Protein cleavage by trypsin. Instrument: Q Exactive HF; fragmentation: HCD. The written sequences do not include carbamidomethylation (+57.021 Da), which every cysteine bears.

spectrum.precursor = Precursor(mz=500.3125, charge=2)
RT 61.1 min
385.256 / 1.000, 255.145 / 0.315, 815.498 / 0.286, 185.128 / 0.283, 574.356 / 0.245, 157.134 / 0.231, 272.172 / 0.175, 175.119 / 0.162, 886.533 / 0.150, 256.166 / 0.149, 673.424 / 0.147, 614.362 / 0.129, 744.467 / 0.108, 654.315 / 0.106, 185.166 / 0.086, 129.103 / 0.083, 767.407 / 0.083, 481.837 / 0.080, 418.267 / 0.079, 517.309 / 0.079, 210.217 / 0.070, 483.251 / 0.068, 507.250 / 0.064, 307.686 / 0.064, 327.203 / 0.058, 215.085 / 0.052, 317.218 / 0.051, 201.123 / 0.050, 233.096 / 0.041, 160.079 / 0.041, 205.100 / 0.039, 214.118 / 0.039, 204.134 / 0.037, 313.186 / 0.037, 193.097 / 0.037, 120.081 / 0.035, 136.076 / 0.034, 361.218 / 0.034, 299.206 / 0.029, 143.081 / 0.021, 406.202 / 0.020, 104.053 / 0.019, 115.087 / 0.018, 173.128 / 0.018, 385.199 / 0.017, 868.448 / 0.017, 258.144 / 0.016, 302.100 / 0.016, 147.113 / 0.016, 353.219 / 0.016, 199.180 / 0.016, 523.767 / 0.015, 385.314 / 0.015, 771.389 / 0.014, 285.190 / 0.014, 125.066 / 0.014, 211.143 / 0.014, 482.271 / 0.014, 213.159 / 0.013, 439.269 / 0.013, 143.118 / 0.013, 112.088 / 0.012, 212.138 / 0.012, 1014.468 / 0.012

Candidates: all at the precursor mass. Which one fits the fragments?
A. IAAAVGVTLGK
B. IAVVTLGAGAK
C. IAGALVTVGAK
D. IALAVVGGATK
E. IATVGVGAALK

Candidate A. Per candidate, the matched b and y ions number 12 for A, 4 for B, 6 for C, 4 for D and 4 for E.

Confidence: 0.99
Fragment matches: 129.103 -> y1-H2O | 147.113 -> y1 | 157.134 -> a2 | 185.128 -> b2 | 204.134 -> y2 | 214.118 -> int. AAA | 256.166 -> b3 | 258.144 -> int. GVT | 299.206 -> y3-H2O | 313.186 -> int. AAAV | 317.218 -> y3 | 327.203 -> b4 | 418.267 -> y4 | 574.356 -> y6 | 673.424 -> y7 | 744.467 -> y8 | 815.498 -> y9 | 886.533 -> y10
Probable second peptide in the scan: LVDDKAELPGVVSR (3+, m/z 499.95): 175.119 -> y1 | 213.159 -> b2 | 361.218 -> y3 | 517.309 -> y5 | 614.362 -> y6 | 771.389 -> b7